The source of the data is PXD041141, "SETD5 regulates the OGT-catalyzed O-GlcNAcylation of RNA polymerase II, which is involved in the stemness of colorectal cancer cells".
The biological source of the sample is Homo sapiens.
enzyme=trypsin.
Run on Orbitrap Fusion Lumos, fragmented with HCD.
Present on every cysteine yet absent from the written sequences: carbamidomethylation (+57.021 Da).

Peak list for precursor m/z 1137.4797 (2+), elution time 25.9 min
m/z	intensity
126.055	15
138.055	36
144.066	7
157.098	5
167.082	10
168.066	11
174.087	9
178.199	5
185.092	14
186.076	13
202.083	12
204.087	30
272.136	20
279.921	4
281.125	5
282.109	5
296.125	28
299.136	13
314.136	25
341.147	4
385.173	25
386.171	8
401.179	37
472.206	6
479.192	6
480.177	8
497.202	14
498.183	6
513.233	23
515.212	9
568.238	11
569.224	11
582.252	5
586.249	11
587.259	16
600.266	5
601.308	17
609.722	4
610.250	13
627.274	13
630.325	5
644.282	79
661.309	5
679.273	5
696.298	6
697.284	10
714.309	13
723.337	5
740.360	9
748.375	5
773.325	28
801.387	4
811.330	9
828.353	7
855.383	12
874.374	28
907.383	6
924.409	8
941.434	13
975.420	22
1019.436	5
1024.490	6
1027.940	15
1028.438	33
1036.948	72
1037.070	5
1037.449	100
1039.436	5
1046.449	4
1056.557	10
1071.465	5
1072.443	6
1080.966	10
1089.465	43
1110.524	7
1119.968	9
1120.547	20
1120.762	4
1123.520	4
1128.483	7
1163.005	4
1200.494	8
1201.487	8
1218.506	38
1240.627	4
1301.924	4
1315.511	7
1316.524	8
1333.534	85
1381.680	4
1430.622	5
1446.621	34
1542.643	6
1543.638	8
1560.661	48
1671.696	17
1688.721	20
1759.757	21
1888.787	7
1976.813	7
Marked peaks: 272.136 y2 +N[Ammonia-loss]R; 401.179 y3 +E; 587.259 y4 +W; 644.282 y5 +G; 773.325 y6 +E; 874.374 y7 +T; 975.420 y8 +T; 1089.465 y9 +N; 1218.506 y10 +E; 1333.534 y11 +D; 1446.621 y12 +L; 1560.661 y13 +N; 1688.721 y14 +Q; 1759.757 y15 +A; 1888.787 y16 +E; 1036.948 y18^2+ +PS; 202.083 b2 +NS; 299.136 b3 +P; 386.171 b4 +S; 515.212 b5 +E; 586.249 b6 +A; 714.309 b7 +Q; 828.353 b8 +N; 941.434 b9 +L; 1072.443 y9-NH3; 1200.494 y10-H2O; 1201.487 y10-NH3; 1315.511 y11-H2O; 1542.643 y13-H2O; 1543.638 y13-NH3; 1671.696 y14-NH3; 1027.940 y18-H2O^2+; 1028.438 y18-NH3^2+; 281.125 b3-H2O; 282.109 b3-NH3; 497.202 b5-H2O; 498.183 b5-NH3; 568.238 b6-H2O; 569.224 b6-NH3; 696.298 b7-H2O; 697.284 b7-NH3; 811.330 b8-NH3; 924.409 b9-NH3; 1039.436 b10-NH3; 174.087 a2; 1128.483 p-H2O^2+; 157.098 SP-CO internal; 167.082 SP-H2O internal; 185.092 SP internal; 296.125 PSE-H2O internal; 314.136 PSE internal; 385.173 PSEA internal; 472.206 NLDE internal; 513.233 PSEAQ internal; 627.274 PSEAQN internal; 1037.449 y18^2+ M+1; 1316.524 y11-H2O M+1
Match: NSPSEAQNLDENTTEGWEN[Ammonia-loss]R
Estimated confidence: 0.70
Could also be: -
Observed mass: 2272.945 Da